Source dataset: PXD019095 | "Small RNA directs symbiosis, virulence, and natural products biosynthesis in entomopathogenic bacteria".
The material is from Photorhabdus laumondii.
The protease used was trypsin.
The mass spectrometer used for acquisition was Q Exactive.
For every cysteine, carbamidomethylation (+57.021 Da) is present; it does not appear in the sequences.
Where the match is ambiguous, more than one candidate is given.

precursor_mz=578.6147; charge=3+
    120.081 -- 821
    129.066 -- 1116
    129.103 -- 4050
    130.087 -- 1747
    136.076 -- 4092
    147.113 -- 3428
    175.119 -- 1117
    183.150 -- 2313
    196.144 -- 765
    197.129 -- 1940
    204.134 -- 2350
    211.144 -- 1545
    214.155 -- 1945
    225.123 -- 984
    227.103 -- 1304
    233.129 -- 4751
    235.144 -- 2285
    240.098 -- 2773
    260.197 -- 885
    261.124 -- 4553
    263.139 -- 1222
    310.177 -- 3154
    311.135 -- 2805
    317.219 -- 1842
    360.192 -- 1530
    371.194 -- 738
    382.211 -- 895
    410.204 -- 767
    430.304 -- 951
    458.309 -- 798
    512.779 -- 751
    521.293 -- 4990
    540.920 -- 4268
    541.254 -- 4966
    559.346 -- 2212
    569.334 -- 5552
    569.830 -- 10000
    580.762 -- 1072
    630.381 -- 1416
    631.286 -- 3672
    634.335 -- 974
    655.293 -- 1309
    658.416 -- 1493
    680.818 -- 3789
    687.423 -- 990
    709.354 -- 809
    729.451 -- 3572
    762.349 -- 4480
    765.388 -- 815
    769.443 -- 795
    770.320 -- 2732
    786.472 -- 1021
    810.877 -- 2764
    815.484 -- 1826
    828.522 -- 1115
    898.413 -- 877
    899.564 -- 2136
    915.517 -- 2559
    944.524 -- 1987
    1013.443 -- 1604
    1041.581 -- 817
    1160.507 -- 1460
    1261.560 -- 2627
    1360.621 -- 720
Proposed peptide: LPYVTFDKDSEEYK
Conf.: 0.99
Calculated mass: 1732.8196 Da
Error: +1.5 ppm
Bonds covered: 11 of 13
Protein's organism: Photorhabdus laumondii
Observed mass: 1732.822 Da
Residues whose order the peaks leave open: S10-E12
Fragment ions:
  147.113 y1
  310.177 y2
  655.293 y5
  770.320 y6
  898.413 y7
  1013.443 y8
  1160.507 y9
  580.762 y9^2
  1261.560 y10
  631.286 y10^2
  1360.621 y11
  680.818 y11^2
  762.349 y12^2
  810.877 y13^2
  540.920 y13^3
  211.144 b2
  129.103 y1-H2O
  130.087 y1-NH3
  183.150 a2
  360.192 int PYV
  120.081 immonium F
  136.076 immonium Y
  541.254 y13^3+i
Likely also present: QLEQVEILGK [z=2] - y2 204.134, y3 317.219, b3 371.194, y4 430.304, y5 559.346, y6 658.416, y7 786.472, y8 915.517